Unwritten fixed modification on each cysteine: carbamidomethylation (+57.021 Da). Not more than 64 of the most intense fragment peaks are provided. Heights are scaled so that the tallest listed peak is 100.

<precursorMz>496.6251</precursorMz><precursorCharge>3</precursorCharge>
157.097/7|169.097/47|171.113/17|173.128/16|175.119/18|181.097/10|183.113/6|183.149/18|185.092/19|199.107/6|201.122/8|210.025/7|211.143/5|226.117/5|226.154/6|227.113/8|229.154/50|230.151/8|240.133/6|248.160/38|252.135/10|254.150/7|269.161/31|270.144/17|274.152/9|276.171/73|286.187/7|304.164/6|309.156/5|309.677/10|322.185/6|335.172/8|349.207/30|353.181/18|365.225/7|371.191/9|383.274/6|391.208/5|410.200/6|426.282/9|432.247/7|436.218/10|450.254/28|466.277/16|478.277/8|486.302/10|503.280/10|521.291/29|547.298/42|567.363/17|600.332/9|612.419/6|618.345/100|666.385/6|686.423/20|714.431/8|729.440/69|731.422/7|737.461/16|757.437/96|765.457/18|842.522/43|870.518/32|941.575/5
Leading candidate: (fo)-KFSRPLLPATTTK (fair) or K(fo)FSRPLLPATTTK (speculative)
Localization is not certain.
Protein match: PH and SEC7 domain-containing protein 3 (Psd3, Q2PFD7)
Neutral mass: 1486.853 Da
What each peak is (top candidate): 248.160 is y2 | 349.207 is y3 | 450.254 is y4 | 521.291 is y5 | 618.345 is y6 | 309.677 is y6++ | 731.422 is y7 | 941.575 is y9 | 666.385 is y12++ | 157.097 is b1 | 304.164 is b2 | 547.298 is b4 | 274.152 is b4++ | 757.437 is b6 | 870.518 is b7 | 230.151 is y2-H2O | 432.247 is y4-H2O | 503.280 is y5-H2O | 600.332 is y6-H2O | 276.171 is a2 | 729.440 is a6 | 842.522 is a7 | 169.097 is int PA | 183.149 is int PL-CO | 211.143 is int PL | 252.135 is int PAT-H2O | 270.144 is int PAT | 371.191 is int PATT | 391.208 is int FSR

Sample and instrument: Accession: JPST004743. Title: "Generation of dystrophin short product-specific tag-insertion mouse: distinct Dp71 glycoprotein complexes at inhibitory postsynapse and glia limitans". Sample source (organism): Mus musculus. Enzyme used for proteolysis: trypsin. Acquisition details: instrument Q Exactive, fragmentation HCD.